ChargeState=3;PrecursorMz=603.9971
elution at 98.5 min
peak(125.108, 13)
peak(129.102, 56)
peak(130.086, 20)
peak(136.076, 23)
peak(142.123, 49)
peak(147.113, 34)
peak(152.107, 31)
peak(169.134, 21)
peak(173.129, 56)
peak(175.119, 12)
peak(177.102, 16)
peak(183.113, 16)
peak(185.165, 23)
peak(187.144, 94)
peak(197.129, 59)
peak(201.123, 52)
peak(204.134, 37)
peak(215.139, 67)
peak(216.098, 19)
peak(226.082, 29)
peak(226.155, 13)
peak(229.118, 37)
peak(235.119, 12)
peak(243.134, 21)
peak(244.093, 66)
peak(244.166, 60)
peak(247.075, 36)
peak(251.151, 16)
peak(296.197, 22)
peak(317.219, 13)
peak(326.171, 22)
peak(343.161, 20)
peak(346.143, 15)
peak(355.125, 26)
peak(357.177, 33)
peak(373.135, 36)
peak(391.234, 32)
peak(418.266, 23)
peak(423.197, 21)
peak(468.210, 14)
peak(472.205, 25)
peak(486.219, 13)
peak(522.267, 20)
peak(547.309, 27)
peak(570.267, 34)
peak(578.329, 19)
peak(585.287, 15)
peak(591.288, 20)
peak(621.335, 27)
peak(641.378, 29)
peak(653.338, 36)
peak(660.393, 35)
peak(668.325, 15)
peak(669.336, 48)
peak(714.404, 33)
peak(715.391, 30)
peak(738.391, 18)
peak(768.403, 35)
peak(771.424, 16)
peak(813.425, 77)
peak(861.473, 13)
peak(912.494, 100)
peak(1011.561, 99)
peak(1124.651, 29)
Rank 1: LTVENEIVVGDHLFPK, 99%
Formula: C83H132N20O25
Calculated monoisotopic mass: 1808.9672 Da
Precursor error: +1.2 ppm
Matched intensity: 48%
Stretches of unproven order: L1-T2, V3-E6, G10-D11, H12-L13
Fragment matches:
ion	m/z
y1-H2O	129.10
y1-NH3	130.09
y1	147.11
a2	187.14
b2-H2O	197.13
b2	215.14
y2-H2O	226.16
y2	244.17
b3-H2O	296.20
int. VEN	343.16
int. ENE-H2O	355.13
int. NEI	357.18
int. ENE	373.14
y3	391.23
int. GDHL	423.20
int. VENE	472.21
int. ENEI	486.22
y5	641.38
b6-H2O	668.33
y6-H2O	738.39
y7	813.43
y8	912.49
y9	1011.56
y10	1124.65

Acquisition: The sample derives from Dicentrarchus labrax. Experimental condition: material: liver; time: 85 days of feeding. Protease: trypsin. The instrument was Q Exactive.